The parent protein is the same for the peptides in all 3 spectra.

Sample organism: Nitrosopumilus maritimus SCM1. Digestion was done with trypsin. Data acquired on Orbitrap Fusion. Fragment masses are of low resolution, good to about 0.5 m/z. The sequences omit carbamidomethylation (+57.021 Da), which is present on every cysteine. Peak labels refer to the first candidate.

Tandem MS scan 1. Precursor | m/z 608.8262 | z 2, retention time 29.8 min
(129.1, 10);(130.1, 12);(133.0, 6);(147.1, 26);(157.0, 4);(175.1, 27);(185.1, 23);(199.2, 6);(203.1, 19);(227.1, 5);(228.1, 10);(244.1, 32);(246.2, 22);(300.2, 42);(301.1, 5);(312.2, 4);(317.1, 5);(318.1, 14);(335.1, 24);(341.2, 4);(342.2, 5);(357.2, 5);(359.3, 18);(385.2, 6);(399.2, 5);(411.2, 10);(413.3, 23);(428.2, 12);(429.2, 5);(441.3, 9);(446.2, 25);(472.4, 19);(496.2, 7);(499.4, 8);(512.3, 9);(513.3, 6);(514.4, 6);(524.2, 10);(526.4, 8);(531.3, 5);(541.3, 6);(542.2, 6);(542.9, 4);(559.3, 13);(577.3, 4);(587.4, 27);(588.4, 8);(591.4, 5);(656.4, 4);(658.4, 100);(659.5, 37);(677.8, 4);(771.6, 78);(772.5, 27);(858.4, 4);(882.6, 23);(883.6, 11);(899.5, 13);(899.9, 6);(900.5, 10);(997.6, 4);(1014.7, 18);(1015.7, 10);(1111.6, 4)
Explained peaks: 147.1 -> y1+ | 246.2 -> y2+ | 359.3 -> y3+ | 472.4 -> y4+ | 587.4 -> y5+ | 658.4 -> y6+ | 771.6 -> y7+ | 899.5 -> y8+ | 1014.7 -> y9+ | 203.1 -> b2+ | 318.1 -> b3+ | 446.2 -> b4+ | 559.3 -> b5+ | 858.4 -> b8+ | 129.1 -> y1-H2O+ | 130.1 -> y1-NH3+ | 228.1 -> y2-H2O+ | 342.2 -> y3-NH3+ | 882.6 -> y8-NH3+ | 441.3 -> y8-H2O++ | 997.6 -> y9-NH3+ | 185.1 -> b2-H2O+ | 300.2 -> b3-H2O+ | 428.2 -> b4-H2O+ | 541.3 -> b5-H2O+ | 542.2 -> b5-NH3+ | 175.1 -> a2+ | 531.3 -> a5+ | 588.4 -> y5+ iso1 | 659.5 -> y6+ iso1 | 772.5 -> y7+ iso1 | 883.6 -> y8-NH3+ iso1 | 1015.7 -> y9+ iso1
Rank 1: DSDQLADIIVK, probability 99%

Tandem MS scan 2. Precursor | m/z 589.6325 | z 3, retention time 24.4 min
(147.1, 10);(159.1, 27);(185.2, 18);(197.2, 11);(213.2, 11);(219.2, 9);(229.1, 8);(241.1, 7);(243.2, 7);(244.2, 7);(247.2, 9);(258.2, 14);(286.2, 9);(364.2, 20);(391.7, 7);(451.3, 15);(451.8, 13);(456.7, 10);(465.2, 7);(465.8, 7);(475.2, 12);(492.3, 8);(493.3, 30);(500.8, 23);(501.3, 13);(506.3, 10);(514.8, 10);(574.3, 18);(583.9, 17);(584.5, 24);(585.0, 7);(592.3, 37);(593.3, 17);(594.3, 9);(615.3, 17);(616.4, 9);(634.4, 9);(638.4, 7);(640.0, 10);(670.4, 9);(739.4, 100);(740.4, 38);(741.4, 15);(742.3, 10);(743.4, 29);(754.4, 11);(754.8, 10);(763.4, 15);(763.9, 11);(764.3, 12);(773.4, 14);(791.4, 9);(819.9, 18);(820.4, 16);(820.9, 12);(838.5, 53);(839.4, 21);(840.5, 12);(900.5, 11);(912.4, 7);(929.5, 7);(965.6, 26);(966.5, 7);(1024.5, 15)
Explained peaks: 147.1 -> y1+ | 364.2 -> y3+ | 493.3 -> y4+ | 247.2 -> y4++ | 592.3 -> y5+ | 739.4 -> y6+ | 838.5 -> y7+ | 1024.5 -> y8+ | 634.4 -> y10++ | 763.4 -> y12++ | 819.9 -> y13++ | 615.3 -> b5+ | 743.4 -> b6+ | 929.5 -> b7+ | 465.2 -> b7++ | 514.8 -> b8++ | 574.3 -> y5-H2O+ | 912.4 -> b7-NH3+ | 583.9 -> parent-H2O+++ | 159.1 -> imm W | 593.3 -> y5+ iso1 | 740.4 -> y6+ iso1 | 839.4 -> y7+ iso1
Rank 1: KIEEDKWVFVEGCK, probability 99%

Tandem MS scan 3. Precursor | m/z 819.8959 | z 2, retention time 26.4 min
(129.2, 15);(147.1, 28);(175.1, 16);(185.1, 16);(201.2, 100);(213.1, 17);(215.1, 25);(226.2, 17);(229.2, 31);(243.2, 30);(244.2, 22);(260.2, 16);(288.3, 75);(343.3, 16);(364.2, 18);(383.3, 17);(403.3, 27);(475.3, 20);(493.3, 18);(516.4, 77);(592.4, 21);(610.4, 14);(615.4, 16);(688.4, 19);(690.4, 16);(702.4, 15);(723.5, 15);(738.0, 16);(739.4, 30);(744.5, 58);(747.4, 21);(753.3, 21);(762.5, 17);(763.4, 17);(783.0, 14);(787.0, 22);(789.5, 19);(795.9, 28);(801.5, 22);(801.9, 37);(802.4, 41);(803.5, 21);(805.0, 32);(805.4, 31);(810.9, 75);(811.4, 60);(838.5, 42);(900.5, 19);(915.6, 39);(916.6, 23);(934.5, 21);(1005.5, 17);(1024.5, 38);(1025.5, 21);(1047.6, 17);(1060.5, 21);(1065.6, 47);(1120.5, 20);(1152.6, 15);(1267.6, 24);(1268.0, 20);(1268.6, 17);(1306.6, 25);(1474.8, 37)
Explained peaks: 147.1 -> y1+ | 364.2 -> y3+ | 493.3 -> y4+ | 592.4 -> y5+ | 739.4 -> y6+ | 838.5 -> y7+ | 1024.5 -> y8+ | 1152.6 -> y9+ | 1267.6 -> y10+ | 763.4 -> y12++ | 243.2 -> b2+ | 615.4 -> b5+ | 801.5 -> b6+ | 900.5 -> b7+ | 1047.6 -> b8+ | 129.2 -> y1-H2O+ | 475.3 -> y4-H2O+ | 226.2 -> b2-NH3+ | 1474.8 -> b12-H2O+ | 215.1 -> a2+ | 810.9 -> parent-H2O++ | 1025.5 -> y8+ iso1
Rank 1: IEEDKWVFVEGCK, probability 99%

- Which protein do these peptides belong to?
  Thermosome (Nmar_1792, A9A3Y8).

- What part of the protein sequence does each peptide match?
  DSDQLADIIVK (174-184), KIEEDKWVFVEGCK (358-371), IEEDKWVFVEGCK (359-371).

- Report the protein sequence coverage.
  25 of the 570 residues, or 4%.